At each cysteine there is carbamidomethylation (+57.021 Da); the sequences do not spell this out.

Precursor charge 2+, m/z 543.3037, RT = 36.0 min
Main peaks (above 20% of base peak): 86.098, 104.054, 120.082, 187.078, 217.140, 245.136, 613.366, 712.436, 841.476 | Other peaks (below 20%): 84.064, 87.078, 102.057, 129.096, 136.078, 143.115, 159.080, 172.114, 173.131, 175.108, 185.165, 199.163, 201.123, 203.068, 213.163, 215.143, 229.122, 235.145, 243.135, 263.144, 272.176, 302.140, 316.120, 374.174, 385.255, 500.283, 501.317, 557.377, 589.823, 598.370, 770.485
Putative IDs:
* MLEVLDIPR (almost certain)
Mods: none; Molecular formula: C48H84N12O14S; Calculated mass: 1084.5951 Da; Error: -2.0 ppm; Bond coverage: 5 of 8; Source protein: Glycerol kinase (glpK, P0A6F4); Position in protein: 204-212; Stretches of unproven order: M1-L2, I7-R9
Fragment ions:
86.098,Imm-L/I
104.054,Imm-M
217.140,a2
243.135,LE internal
374.174,b3
385.255,y3
500.283,y4
613.366,y5
712.436,y6
841.476,y7

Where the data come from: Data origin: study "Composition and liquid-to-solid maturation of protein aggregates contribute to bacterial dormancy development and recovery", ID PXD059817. Taxon: Escherichia coli. The sample: material: cells; extract: insoluble protein aggregates (detergent-washed pellet). Enzymatic digestion was performed using trypsin. MS used: Q Exactive HF.